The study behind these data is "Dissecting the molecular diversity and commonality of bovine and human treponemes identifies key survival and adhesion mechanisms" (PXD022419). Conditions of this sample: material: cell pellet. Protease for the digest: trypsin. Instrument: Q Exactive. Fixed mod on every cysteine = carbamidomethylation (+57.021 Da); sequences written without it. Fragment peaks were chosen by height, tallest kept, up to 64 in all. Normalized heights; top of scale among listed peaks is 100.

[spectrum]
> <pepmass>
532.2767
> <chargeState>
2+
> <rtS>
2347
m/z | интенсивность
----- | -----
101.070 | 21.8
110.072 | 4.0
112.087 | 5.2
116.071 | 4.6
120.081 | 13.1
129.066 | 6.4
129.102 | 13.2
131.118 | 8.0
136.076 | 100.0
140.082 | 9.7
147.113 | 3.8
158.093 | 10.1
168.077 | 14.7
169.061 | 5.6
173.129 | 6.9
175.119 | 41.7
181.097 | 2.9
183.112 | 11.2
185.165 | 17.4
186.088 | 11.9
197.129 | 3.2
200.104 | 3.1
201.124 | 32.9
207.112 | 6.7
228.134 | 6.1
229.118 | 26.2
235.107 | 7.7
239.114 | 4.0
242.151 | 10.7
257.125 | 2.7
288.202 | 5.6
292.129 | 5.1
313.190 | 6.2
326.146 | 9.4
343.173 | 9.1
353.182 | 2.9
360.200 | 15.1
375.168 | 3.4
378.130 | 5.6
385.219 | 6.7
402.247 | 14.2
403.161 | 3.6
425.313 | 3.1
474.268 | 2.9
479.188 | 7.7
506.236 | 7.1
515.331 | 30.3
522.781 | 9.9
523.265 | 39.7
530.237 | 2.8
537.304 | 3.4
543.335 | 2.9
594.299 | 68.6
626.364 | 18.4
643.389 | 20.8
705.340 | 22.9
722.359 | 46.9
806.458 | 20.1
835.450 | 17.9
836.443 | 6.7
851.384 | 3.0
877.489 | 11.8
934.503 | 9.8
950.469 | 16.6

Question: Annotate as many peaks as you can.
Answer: 136.076 [imm Y]; 594.299 [y5]; 722.359 [y6]; 175.119 [y1]; 523.265 [y4]; 201.124 [a2]; 229.118 [b2]; 705.340 [y6-NH3]; 101.070 [imm Q]; 835.450 [y7]; 950.469 [y8]; 360.200 [y3]; 186.088 [internal-GQ]; 242.151 [internal-IQ]; 158.093 [y1-NH3]; 343.173 [y3-NH3]; 235.107 [internal-AY]; 506.236 [y4-NH3]; 207.112 [internal-AY-CO]; 313.190 [internal-IQA]; 112.087 [imm R-NH3]; 292.129 [internal-AYG]; 200.104 [internal-QA]

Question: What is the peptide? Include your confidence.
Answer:
1) LDIQAYGQR (prob. 90%)

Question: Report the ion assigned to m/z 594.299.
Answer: The peak at m/z 594.299 is assigned to y5, which represents the last 5 residues (AYGQR), charge 1+.

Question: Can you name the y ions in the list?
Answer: y1, y3, y4, y5, y6, y7 and y8.